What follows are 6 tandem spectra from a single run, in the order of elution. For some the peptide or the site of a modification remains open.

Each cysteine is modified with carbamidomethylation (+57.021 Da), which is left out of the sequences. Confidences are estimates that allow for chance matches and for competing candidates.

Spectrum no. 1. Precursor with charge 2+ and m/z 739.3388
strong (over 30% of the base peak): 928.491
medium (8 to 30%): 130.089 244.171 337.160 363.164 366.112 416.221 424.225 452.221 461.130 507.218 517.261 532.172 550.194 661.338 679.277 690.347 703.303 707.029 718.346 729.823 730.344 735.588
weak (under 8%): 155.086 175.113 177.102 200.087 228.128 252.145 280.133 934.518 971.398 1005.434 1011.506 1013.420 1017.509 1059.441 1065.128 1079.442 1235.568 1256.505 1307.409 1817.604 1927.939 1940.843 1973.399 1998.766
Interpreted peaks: y4 at 416.221, y7 +GST at 661.338, y8 +G at 718.346, y10 +PL at 928.491, b5 at 550.194, b3-98 at 280.133, b5-98 at 452.221, b5-18 at 532.172, precursor-98^2 at 690.347, precursor-18^2 at 730.344
Proposed peptides:
* (+42.01)-AS(+79.97)PTAPLGGSTPSGR: 80%
* (+42.01)-ASPT(+79.97)APLGGSTPSGR: 10%
Positional isomers that this scan does not fully resolve.

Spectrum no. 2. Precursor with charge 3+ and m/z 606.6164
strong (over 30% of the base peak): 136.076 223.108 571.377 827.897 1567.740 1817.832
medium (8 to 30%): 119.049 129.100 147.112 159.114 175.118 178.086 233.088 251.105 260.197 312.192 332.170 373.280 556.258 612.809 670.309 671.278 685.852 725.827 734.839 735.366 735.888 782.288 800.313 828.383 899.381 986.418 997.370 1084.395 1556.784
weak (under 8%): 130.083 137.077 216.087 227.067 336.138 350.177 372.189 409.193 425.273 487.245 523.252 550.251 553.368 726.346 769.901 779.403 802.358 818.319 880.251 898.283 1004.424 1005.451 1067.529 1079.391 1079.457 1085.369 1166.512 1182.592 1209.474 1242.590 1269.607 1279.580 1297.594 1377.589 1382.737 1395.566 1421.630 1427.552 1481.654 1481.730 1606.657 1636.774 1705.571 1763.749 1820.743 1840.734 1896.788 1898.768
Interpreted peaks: y1 +K at 147.112, y2 +L at 260.197, y3 +L at 373.280, y5 +PT at 571.377, y10^2 at 612.809, y11^2 +D at 670.309, y12^2 +E at 734.839, y13 +V at 1567.740, y13^3 at 523.252, y14^2 +S at 827.897, b2 +YS at 251.105, b3 +V at 350.177, y5-18 at 553.368, y12-98^2 at 685.852, y12-18^2 at 725.827, y14-98 at 1556.784, y14-18 at 1636.774, b2-18 at 233.088, b12-18 at 1427.552, a2 at 223.108, precursor at 1817.832, internal-PTL at 312.192, internal-PTLL at 425.273, imm Y at 136.076, imm Y 13C at 137.077
Proposed peptides:
* YSVEDSQRS(+79.97)DPTLLK: 65%
* YSVEDS(+79.97)QRSDPTLLK: 35%
Positional isomers that this scan does not fully resolve.

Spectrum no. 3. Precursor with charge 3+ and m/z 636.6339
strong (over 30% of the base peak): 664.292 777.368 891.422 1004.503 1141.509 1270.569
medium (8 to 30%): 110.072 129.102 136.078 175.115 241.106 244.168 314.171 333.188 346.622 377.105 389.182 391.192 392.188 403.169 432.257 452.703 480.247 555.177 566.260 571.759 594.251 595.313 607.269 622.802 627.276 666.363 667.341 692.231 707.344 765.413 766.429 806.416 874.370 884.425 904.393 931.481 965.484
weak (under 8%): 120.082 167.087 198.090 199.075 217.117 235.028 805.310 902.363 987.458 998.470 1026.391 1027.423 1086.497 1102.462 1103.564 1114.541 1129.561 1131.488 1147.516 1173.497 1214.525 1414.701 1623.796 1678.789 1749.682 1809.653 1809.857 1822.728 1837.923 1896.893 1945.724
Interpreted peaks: y3 +SER at 391.192, y5 +SE at 607.269, y6 +G at 664.292, y7 +I at 777.368, y8 +N at 891.422, y9 +L at 1004.503, y10 +V at 1103.564, b5 at 555.177, b6 +H at 692.231, b6^2 at 346.622, b7 +L at 805.310, b7^2 at 403.169, b8 +V at 904.393, b8^2 at 452.703, b10^2 +LN at 566.260, b11^2 +I at 622.802, y9-17 at 987.458, b6-98 at 594.251, b7-98 at 707.344, b8-98 at 806.416, imm H at 110.072
Proposed peptides:
* KGS(+79.97)SDHLVLNIGSESER: 55%
* KGSS(+79.97)DHLVLNIGSESER: 40%
Positional isomers that this scan does not fully resolve.

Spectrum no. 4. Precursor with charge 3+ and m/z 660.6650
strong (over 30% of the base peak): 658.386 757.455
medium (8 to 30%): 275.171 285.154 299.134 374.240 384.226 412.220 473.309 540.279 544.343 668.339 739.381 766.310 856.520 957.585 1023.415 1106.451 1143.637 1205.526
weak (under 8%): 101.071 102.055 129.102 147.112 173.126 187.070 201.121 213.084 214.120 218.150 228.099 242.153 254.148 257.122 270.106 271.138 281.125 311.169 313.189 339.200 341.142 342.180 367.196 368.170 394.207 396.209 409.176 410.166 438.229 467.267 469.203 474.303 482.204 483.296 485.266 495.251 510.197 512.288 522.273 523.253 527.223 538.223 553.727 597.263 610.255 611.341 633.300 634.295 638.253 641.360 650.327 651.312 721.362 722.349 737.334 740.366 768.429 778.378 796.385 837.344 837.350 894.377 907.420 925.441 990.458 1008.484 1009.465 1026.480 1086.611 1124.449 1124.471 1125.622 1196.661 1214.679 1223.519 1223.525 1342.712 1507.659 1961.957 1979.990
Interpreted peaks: y1 +K at 147.112, y2 +A at 218.150, y3 +G at 275.171, y4 +V at 374.240, y5 +V at 473.309, y6 +A at 544.343, y7 +N at 658.386, y8 +V at 757.455, y9 +V at 856.520, y10 +T at 957.585, y11 +E at 1086.611, y12 +G at 1143.637, y13 +A at 1214.679, y14 +Q at 1342.712, b5 at 510.197, b6 +Q at 638.253, b7 +Q at 766.310, b8 +A at 837.350, b9 +G at 894.377, b10 +E at 1023.415, b11 +T at 1124.471, b12 +V at 1223.525, b15 +VNA at 1507.659, y1-18 at 129.102, y2-17 at 201.121, y7-17 at 641.360, y12-18 at 1125.622, y13-18 at 1196.661, b3-98 at 228.099, b4-98 at 299.134, b5-98 at 412.220, b6-98 at 540.279, b7-98 at 668.339, b8-98 at 739.381, b9-98 at 796.385, b10-98 at 925.441, b11-98 at 1026.480, b11-18 at 1106.451, b12-18 at 1205.526, a5 at 482.204, a6 at 610.255, internal-GE at 187.070, internal-QQ at 257.122, internal-VNA at 285.154, internal-ALQ at 313.189, internal-VVNA at 384.226, imm Q at 101.071, imm E at 102.055
Proposed peptides:
* TGS(+79.97)ALQQAGETVVNAVVGAK: 75%
* T(+79.97)GSALQQAGETVVNAVVGAK: 20%
Positional isomers that this scan does not fully resolve.

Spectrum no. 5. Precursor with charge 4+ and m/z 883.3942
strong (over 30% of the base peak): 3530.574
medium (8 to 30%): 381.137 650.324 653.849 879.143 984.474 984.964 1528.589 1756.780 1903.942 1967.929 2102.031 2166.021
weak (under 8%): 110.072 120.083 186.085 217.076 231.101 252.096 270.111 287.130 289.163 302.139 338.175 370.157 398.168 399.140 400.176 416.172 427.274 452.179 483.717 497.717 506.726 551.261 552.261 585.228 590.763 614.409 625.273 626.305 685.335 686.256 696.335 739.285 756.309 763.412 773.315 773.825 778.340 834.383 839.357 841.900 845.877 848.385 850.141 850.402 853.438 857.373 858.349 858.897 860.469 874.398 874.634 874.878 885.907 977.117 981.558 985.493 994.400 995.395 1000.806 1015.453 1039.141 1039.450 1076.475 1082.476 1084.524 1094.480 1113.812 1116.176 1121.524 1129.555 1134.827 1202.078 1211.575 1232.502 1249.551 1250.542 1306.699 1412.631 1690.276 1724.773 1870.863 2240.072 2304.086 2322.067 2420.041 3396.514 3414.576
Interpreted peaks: y5 at 614.409, y12 at 1306.699, y12^2 at 653.849, y15^2 +NM(+15.99)D at 841.900, y17 +TS at 1870.863, y18 +P at 1967.929, y18^2 at 984.474, y20 +PT at 2166.021, y21^3 +S(+79.97) at 778.340, y22 +S at 2420.041, y27^3 at 977.117, y28^3 +D at 1015.453, y29^3 +A at 1039.141, y32^3 +GTE at 1134.827, b2 +QG at 186.085, b3 +T at 287.130, b4 +E at 416.172, b10^2 at 506.726, y3-17 at 427.274, y20-64 at 2102.031, y22-98 at 2322.067, b3-17 at 270.111, b4-18 at 398.168, b7-17 at 686.256, b8-18 at 756.309, b9-18 at 857.373, b9-17 at 858.349, b10-17 at 995.395, b10-18^2 at 497.717, b11-17 at 1094.480, b12-18^2 at 590.763, b15-18^2 at 773.315, precursor-98^4 at 858.897, precursor-17^4 at 879.143, imm H at 110.072
Proposed peptides:
* QGTEADTATHVSS(+79.97)PTPTSNM(+15.99)DNAGSYAEAVLRR: 50%
* QGTEADTATHVS(+79.97)SPTPTSNM(+15.99)DNAGSYAEAVLRR: 30%
* QGTEADTATHVSSPT(+79.97)PTSNM(+15.99)DNAGSYAEAVLRR: 5%
Positional isomers that this scan does not fully resolve.

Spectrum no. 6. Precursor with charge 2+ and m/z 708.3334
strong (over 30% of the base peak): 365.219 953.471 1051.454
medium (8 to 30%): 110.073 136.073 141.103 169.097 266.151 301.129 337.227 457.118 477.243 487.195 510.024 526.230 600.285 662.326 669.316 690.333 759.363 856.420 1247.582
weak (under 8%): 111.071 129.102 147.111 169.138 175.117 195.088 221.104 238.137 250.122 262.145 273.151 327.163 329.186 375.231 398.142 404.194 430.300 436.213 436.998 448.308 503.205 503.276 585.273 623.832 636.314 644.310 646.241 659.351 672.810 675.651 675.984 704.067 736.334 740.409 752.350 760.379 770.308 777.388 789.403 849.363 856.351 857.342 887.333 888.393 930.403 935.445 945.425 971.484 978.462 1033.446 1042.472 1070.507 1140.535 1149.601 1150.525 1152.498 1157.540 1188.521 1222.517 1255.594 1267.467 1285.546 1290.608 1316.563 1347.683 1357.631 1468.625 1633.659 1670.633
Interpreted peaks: y1 +K at 147.111, y7 at 857.342, y9 +PP at 1051.454, y9^2 at 526.230, y10 +V at 1150.525, y11 +P at 1247.582, y12^2 +P at 672.810, b2 +AP at 169.097, b3 +P at 266.151, b4 +V at 365.219, y1-18 at 129.102, y4-98 at 436.213, y6-98 at 662.326, y7-98 at 759.363, y8-98 at 856.420, y9-98 at 953.471, y9-18 at 1033.446, y9-98^2 at 477.243, y11-98 at 1149.601, y12-98^2 at 623.832, a2 at 141.103, a4 at 337.227, precursor-98^2 at 659.351, imm Y at 136.073
Proposed peptides:
* APPVPPPPEGS(+79.97)YK: 99%

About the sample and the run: The sample: organism: Hordeum vulgare; strain: Golden Promise; material: embryo; extract: phosphopeptide enrichment (HAMMOC, titania). Protease: trypsin. The mass spectrometer was TripleTOF 5600.